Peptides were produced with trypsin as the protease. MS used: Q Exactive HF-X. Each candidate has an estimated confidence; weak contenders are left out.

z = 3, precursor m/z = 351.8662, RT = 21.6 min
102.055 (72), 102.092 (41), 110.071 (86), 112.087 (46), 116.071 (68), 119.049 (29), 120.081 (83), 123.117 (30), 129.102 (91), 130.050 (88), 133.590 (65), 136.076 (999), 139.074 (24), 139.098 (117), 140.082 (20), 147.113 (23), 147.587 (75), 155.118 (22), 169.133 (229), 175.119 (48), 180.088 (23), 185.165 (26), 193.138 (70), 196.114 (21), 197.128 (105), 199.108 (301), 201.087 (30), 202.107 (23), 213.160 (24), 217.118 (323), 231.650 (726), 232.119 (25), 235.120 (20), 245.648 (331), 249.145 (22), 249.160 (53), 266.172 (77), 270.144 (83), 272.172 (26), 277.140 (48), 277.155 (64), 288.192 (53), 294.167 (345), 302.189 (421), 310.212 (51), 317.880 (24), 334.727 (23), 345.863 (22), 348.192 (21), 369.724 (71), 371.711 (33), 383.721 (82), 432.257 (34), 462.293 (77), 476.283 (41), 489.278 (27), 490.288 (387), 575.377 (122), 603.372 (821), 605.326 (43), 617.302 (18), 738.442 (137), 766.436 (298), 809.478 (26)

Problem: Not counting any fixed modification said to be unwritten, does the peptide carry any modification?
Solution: No, there is none to report.

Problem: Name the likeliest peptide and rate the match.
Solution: RHPVLYAPT (0.99)

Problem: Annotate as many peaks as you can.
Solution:
102.055,y1-H2O
110.071,H immonium
112.087,R-NH3 immonium
136.076,Y immonium
139.074,b2-NH3^2+
147.587,b2^2+
169.133,int. PV-CO
185.165,int. VL-CO
196.114,b3^2+
197.128,int. PV
199.108,y2-H2O
213.160,int. VL
217.118,y2
235.120,int. HP
245.648,b4^2+
249.160,int. LY-CO
266.172,a2
270.144,y3-H2O
277.140,b2-NH3
277.155,int. LY
294.167,b2
302.189,b5^2+
310.212,int. PVL
345.863,parent-H2O^3+
348.192,int. LYA
383.721,b6^2+
462.293,a4
490.288,b4
575.377,a5
603.372,b5
738.442,a6
766.436,b6